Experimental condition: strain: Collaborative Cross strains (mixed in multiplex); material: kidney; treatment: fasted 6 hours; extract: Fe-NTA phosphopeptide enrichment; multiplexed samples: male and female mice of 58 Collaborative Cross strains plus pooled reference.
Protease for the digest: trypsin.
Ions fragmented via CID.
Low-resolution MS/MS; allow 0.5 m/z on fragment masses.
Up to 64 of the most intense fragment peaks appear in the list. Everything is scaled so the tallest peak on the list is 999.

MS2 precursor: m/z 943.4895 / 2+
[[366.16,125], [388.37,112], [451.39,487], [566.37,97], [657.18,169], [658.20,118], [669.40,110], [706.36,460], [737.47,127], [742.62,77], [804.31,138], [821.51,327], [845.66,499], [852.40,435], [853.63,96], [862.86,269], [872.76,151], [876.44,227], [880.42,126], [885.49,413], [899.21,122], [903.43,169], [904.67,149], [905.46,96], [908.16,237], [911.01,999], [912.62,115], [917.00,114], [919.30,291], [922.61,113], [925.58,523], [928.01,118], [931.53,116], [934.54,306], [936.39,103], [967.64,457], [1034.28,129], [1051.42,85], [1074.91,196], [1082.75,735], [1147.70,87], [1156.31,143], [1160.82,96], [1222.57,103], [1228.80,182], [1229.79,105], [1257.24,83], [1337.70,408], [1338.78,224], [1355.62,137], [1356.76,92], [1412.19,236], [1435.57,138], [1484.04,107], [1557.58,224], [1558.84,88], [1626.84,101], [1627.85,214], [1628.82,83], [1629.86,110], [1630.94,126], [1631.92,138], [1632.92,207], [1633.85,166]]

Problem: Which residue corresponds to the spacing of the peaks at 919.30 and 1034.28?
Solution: Here the gap is 114.98, a match for aspartate (D) with its residue mass of 115.03.

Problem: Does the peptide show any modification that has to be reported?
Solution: Yes, report a TMTpro tag on the N-terminus, a TMTpro tag on K1, phosphorylation on S6 and a TMTpro tag on K8.

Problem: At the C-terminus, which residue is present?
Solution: K, that is, lysine.

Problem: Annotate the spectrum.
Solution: y1 +K[TMTpro] (451.39) | y2 +D (566.37) | y4 +AS[Phospho] (804.31) | y5 +D (919.30) | y6 +D (1034.28) | b1 +[TMTpro]-K[TMTpro] (737.47) | b2 +D (852.40) | b3 +D (967.64) | b4 +D (1082.75) | b7 +AS[Phospho]D (1435.57) | y4-H3PO4 (706.36) | y5-H3PO4 (821.51) | y6-H3PO4 (936.39) | y7-H3PO4 (1051.42) | b6-H3PO4 (1222.57) | b7-H3PO4 (1337.70) | b7-H3PO4++ (669.40) | p-H2O++ (934.54) | b7-H3PO4 isotope (1338.78)

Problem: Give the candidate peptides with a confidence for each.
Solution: [TMTpro]-K[TMTpro]DDDAS[Phospho]DK[TMTpro]
Reliability: 0.99

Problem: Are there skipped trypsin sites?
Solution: Missed cleavage count: 1; located after K1.